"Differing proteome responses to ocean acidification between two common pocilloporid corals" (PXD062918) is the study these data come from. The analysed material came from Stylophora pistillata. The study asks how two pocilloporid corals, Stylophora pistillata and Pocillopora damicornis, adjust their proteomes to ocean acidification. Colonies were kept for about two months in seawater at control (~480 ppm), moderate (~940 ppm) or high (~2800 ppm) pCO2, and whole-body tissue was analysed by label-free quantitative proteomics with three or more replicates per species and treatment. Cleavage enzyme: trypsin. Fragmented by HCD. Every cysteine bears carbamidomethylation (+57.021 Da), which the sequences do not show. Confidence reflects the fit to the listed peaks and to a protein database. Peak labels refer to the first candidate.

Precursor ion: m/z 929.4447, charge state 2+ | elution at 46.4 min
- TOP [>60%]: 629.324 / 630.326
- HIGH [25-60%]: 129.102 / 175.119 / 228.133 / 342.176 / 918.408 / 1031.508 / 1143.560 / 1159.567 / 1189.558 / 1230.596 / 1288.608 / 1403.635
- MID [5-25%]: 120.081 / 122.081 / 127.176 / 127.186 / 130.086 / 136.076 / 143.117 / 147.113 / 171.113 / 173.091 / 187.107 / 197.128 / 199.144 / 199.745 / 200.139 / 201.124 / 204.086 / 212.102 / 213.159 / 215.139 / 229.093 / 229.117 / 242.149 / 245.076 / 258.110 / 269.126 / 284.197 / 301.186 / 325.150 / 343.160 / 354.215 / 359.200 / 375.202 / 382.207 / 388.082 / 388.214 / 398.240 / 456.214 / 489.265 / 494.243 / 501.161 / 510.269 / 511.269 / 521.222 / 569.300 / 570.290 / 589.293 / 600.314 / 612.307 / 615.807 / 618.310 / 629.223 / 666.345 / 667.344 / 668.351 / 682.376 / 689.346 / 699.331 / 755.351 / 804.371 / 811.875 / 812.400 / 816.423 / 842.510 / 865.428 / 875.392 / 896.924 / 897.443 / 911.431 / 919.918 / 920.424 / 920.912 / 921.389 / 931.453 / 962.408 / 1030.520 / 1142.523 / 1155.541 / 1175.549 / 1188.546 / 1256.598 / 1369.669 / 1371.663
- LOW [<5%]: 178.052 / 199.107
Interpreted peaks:
mz,ion
918.408,y8
228.133,b2
129.102,y1-H2O
1159.567,y10
1031.508,y9
342.176,b3
1403.635,y12
1288.608,y11
147.113,y1
920.424,p-H2O 2+
489.265,y4
689.346,y6
343.160,internal NLD
1142.523,y10-NH3
200.139,a2
325.150,b3-NH3
618.310,y5
804.371,y7
699.331,b6
570.290,b5
130.086,y1-NH3
Assignment: INNLDEQINDAEENVK
Confidence: 0.99
Alternative assignments: none close
Mods: none | Theoretical neutral mass: 1856.8752 Da | Precursor mass error: -0.2 ppm | Intensity explained: 30% | Bonds covered: 12 of 15 | Protein's organism: Stylophora pistillata | Neutral mass: 1856.875 Da